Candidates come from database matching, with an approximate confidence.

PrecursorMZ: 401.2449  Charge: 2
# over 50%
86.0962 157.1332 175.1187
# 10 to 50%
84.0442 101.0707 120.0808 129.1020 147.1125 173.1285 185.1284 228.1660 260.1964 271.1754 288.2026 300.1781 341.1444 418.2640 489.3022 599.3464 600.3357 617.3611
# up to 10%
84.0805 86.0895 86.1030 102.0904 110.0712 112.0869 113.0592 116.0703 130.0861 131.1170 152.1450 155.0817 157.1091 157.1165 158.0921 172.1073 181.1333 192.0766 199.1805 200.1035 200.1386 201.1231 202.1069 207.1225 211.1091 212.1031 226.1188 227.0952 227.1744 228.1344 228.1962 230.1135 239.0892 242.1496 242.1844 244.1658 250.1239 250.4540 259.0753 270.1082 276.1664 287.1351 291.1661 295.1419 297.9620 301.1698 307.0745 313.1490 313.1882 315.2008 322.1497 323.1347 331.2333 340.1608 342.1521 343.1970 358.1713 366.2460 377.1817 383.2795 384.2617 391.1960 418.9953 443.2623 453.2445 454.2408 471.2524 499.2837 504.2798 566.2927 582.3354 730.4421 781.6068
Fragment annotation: 147.1125 is y1, 260.1964 is y2, 331.2333 is y3, 418.2640 is y4, 489.3022 is y5, 617.3611 is y6, 730.4421 is y7, 185.1284 is b2, 313.1882 is b3, 471.2524 is b5, 129.1020 is y1-H2O, 130.0861 is y1-NH3, 242.1844 is y2-H2O, 201.1231 is y4-NH3²⁺, 599.3464 is y6-H2O, 600.3357 is y6-NH3, 300.1781 is y6-H2O²⁺, 453.2445 is b5-H2O, 157.1332 is a2, 443.2623 is a5, 172.1073 is internal QA-CO, 200.1035 is internal QA, 212.1031 is internal ASA-H2O, 230.1135 is internal ASA, 242.1496 is internal LQ, 287.1351 is internal QAS, 343.1970 is internal ASAL, 358.1713 is internal QASA, 84.0442 is immonium Q-NH3, 84.0805 is immonium K-NH3, 86.0962 is immonium L/I, 101.0707 is immonium Q
Best hit: ALQASALK (very high, 98%)
Modifications: none; Formula: C35H64N10O11; Calculated monoisotopic mass: 800.4756 Da; Error: -0.4 ppm; Matched intensity: 62%; Bond coverage: 7 of 7; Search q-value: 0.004; From protein: Fructose-bisphosphate aldolase A (ALDOA, P04075); Location: 305-312; Taxon: Homo sapiens; Residues the ladder does not order: none

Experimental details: In terms of species, the sample is from Homo sapiens. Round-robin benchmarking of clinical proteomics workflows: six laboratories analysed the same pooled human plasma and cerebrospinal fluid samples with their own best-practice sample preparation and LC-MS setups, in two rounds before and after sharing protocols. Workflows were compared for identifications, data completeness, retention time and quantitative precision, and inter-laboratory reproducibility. The peptides result from digestion with trypsin. These are HCD spectra.